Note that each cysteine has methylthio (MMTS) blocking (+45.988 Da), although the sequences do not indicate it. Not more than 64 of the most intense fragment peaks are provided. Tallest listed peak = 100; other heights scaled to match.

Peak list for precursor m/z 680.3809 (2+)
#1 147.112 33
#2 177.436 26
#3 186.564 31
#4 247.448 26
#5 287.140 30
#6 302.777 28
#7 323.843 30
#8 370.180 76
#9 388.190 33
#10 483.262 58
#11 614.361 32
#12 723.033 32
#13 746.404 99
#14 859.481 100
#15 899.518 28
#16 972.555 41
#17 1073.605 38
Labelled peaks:
y1: 147.112
b2: 287.140
b3-H2O: 370.180
b3: 388.190
b4-H2O: 483.262
b5: 614.361
y6: 746.404
y7: 859.481
y8: 972.555
y9: 1073.605
Sequence: [Acetyl]-MITLITEQLQK
Reliability: 99%
Elemental formula: C60H106N14O19S
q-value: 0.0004
Neutral mass: 1358.747 Da
Order not shown by the fragments: M1-I2, T6-Q10

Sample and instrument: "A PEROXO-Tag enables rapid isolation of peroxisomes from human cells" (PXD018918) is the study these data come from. Organism of origin: Homo sapiens. Sample details: strain: HEK293T; material: whole-cell lysate; extract: none (whole-cell digest); pool: Control-PEROXO and HA-PEROXO cells combined, high pH fractionated. The proteins underwent trypsin digestion. Measured on Q Exactive HF-X.